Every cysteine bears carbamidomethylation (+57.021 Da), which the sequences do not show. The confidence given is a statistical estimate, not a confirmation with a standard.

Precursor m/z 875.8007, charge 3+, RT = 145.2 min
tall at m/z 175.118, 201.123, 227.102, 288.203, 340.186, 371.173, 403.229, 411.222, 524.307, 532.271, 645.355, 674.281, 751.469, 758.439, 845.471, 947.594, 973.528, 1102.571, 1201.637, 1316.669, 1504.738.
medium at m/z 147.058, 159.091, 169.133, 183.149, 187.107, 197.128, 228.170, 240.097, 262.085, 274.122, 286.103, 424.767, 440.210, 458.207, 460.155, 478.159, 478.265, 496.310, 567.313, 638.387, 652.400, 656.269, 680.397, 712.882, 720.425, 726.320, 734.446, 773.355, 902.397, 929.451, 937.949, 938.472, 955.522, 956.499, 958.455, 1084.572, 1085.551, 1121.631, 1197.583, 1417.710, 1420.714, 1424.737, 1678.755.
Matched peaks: none
ID: no confident match
Precursor neutral mass: 2624.380 Da

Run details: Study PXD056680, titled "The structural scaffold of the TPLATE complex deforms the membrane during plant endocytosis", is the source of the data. Species sampled: Arabidopsis thaliana. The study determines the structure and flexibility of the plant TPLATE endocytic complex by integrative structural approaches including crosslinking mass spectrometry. Proteolytic enzyme: trypsin.